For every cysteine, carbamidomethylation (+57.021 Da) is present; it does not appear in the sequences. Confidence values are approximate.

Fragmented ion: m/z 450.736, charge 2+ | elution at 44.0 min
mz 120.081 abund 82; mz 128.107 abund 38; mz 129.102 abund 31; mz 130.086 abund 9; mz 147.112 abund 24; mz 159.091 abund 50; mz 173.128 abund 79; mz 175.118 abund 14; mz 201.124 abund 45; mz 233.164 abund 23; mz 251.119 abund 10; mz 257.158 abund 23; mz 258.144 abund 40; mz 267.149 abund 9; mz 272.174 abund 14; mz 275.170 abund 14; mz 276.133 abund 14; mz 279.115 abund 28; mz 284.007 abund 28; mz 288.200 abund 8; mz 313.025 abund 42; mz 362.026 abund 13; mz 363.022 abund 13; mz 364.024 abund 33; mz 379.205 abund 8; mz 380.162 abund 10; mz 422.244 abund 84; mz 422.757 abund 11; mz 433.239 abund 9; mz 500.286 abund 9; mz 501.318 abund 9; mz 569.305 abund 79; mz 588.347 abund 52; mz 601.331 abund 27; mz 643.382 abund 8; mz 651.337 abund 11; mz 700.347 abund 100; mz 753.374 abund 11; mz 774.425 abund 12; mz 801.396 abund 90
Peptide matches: {"VTMFFQK": "99%"}
Modified residues: none; Elemental formula: C43H65N9O10S; Matched intensity: 63%; Protein's organism: Homo sapiens
Peak labels: {"147.112": "y1", "275.170": "y2", "422.244": "y3", "569.305": "y4", "700.347": "y5", "801.396": "y6", "201.124": "b2", "129.102": "y1-H2O", "130.086": "y1-NH3", "257.158": "y2-H2O", "258.144": "y2-NH3", "173.128": "a2", "251.119": "int(MF-CO)", "276.133": "int(FQ)", "279.115": "int(MF)", "380.162": "int(TMF)", "120.081": "imm F"}

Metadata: Sample origin: Homo sapiens. The peptide ions were fragmented by HCD.